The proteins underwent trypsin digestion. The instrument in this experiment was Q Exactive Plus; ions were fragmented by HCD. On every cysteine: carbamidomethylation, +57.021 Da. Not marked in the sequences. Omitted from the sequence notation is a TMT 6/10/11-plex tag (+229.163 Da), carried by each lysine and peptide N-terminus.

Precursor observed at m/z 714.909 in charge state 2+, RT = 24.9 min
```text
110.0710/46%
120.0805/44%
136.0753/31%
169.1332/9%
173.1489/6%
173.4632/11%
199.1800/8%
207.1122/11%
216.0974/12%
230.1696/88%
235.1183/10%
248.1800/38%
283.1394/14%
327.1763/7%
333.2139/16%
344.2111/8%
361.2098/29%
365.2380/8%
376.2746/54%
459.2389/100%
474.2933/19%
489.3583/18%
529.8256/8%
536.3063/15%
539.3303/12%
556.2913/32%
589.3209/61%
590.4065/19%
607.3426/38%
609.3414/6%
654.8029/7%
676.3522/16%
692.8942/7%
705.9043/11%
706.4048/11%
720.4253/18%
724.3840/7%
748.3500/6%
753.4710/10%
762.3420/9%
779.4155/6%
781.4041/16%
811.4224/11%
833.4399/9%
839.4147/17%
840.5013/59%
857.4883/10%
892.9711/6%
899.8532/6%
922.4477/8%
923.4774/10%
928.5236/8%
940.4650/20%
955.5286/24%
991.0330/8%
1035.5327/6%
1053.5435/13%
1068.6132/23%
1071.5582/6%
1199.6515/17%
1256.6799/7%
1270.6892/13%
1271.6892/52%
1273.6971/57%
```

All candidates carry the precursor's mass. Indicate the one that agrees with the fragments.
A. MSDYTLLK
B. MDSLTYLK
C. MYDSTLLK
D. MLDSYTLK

D fits best.

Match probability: 99%
Fragment annotation:
ion	m/z
imm Y	136.0753
tag ion	230.1696
a1	333.2139
b1	361.2098
y1	376.2746
b2	474.2933
y2	489.3583
b3	589.3209
y3	590.4065
b4	676.3522
prec-H2O++	705.9043
prec-H2O++ iso1	706.4048
y4	753.4710
a5	811.4224
b5	839.4147
y5	840.5013
b6-H2O	922.4477
b6	940.4650
y6	955.5286
b7-H2O	1035.5327
b7	1053.5435
y7	1068.6132